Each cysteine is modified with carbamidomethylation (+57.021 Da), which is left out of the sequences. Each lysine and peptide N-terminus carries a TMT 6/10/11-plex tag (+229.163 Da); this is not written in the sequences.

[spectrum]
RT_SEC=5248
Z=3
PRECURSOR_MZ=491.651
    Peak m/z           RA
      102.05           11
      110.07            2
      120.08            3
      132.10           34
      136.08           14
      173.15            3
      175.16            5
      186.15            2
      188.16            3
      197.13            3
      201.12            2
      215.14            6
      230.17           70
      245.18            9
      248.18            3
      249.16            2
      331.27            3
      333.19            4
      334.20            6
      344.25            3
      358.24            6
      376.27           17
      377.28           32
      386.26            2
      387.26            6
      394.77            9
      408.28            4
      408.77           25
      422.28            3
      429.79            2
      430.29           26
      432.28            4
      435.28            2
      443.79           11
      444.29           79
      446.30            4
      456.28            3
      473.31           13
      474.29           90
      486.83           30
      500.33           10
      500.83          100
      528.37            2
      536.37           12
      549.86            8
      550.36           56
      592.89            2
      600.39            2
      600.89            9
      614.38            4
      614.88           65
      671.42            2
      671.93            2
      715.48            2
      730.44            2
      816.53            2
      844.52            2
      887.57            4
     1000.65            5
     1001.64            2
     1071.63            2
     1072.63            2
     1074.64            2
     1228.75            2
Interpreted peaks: 132.10 y1 | 245.18 y2 | 715.48 b2 | 358.24 b2^2 | 816.53 b3 | 408.77 b3^2 | 887.57 b4 | 444.29 b4^2 | 1000.65 b5 | 500.83 b5^2 | 550.36 b6^2 | 1228.75 b7 | 614.88 b7^2 | 671.42 b8^2 | 435.28 b4-H2O^2 | 102.05 E immonium | 230.17 cleaved tag
Proposed peptide: KQTALVELL, probability 99%
Mods: only the fixed ones; Monoisotopic mass: 1471.9380 Da; Matched intensity: 55%; Source protein: Albumin (ALB, P02769); Taxon: Bos taurus; Peptide ends: one end was not made by the enzyme; Order not fixed by the main ion series: K1-Q2

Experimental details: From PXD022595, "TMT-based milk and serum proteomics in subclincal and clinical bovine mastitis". The sample was taken from Bos taurus. Experimental condition: material: serum. Proteins were proteolysed with trypsin. For these measurements the instrument was Q Exactive.